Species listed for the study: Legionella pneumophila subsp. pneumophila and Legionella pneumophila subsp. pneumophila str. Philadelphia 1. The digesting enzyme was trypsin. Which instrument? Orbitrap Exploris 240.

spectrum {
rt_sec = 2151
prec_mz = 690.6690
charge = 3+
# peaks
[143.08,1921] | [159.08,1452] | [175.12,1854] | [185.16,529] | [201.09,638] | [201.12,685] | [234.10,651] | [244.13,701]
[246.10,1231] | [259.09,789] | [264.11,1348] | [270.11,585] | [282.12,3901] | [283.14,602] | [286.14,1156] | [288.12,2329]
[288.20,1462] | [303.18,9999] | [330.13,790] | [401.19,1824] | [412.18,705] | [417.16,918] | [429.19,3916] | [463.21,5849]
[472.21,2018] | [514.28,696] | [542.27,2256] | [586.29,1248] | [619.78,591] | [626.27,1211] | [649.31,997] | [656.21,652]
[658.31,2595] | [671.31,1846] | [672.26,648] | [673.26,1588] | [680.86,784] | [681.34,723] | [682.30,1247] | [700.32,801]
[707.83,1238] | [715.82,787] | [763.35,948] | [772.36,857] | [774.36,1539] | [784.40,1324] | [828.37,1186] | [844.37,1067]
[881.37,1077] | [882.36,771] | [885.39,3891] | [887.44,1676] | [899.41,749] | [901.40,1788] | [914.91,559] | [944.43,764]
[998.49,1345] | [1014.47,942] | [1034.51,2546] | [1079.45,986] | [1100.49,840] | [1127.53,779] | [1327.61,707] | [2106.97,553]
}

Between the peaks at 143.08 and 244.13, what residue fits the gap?
Delta = 101.05; match: threonine (T) (residue mass 101.05).

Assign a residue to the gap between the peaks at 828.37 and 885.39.
A gap of 57.02 fits glycine (G), residue mass 57.02.

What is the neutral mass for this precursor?
Multiplying (m/z − 1.00728) by 3 gives a neutral mass of 2068.985 Da.

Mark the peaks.
175.12 (y1 +R), 472.21 (y3 +HC[Carbamidomethyl]), 286.14 (y4 2+ +V), 700.32 (y5 +E), 828.37 (y7 +GA), 885.39 (y8 +G), 998.49 (y9 +L), 1127.53 (y10 +E), 1327.61 (y12 +AE), 707.83 (y13 2+ +S), 143.08 (b2 +AA), 244.13 (b3 +T), 682.30 (y5-H2O), 619.78 (y11-H2O 2+), 283.14 (b4-H2O), 412.18 (b5-H2O), 270.11 (TGE-H2O internal), 288.12 (TGE internal), 330.13 (AEE internal), 417.16 (SAEE internal)

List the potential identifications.
* AATGEIISAEELGGAEVHC[Carbamidomethyl]R | 0.99

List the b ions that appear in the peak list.
b2 and b3.

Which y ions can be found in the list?
y1, y3, y4, y5, y7, y8, y9, y10, y12 and y13.

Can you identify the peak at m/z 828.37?
Ion y7 is the peak at m/z 828.37: the last 7 residues (GAEVHCR), charge 1+.